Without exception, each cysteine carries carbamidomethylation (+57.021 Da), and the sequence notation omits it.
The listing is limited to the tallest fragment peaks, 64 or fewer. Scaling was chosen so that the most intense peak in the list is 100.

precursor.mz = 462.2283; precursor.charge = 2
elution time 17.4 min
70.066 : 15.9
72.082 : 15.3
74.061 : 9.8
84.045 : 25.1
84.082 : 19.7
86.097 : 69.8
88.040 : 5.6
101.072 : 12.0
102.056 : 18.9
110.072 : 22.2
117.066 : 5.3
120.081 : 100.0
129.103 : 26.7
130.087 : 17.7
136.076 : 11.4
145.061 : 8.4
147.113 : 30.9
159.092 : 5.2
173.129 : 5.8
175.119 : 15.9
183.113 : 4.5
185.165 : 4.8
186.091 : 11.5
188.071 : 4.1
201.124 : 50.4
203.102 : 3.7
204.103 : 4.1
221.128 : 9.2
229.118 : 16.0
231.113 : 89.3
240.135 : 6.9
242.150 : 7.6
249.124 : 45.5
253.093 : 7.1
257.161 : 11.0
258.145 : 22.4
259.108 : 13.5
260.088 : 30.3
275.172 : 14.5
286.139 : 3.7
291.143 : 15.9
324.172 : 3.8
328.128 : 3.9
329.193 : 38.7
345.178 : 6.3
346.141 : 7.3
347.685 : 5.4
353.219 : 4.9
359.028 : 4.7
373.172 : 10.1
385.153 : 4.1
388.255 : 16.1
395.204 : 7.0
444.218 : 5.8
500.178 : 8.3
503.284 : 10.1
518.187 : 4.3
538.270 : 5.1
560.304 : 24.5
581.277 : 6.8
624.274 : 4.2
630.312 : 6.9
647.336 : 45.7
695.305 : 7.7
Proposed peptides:
- EFSGDLQK	near certain, 99%
PTMs: none
Chemical formula: C40H62N10O15
Neutral mass: 922.442 Da
Peak labels:
* 84.045 = imm(E-H2O)
* 84.082 = imm(K-NH3)
* 86.097 = imm(L/I)
* 88.040 = imm(D)
* 101.072 = imm(Q)
* 102.056 = a1
* 117.066 = int. SG-CO
* 120.081 = imm(F)
* 129.103 = y1-H2O
* 130.087 = y1-NH3
* 145.061 = int. SG
* 147.113 = y1
* 201.124 = int. DL-CO
* 229.118 = int. DL
* 242.150 = int. LQ
* 249.124 = a2
* 257.161 = y2-H2O
* 258.145 = y2-NH3
* 259.108 = b2-H2O
* 260.088 = int. SGD
* 275.172 = y2
* 286.139 = int. GDL
* 324.172 = y6 2+
* 346.141 = b3-H2O
* 373.172 = int. SGDL
* 388.255 = y3
* 503.284 = y4
* 518.187 = b5-H2O
* 560.304 = y5
* 630.312 = y6-NH3
* 647.336 = y6

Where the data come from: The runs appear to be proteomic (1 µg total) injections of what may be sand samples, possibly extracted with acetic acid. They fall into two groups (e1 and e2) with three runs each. Proteins were digested with trypsin. Fragmentation used: HCD.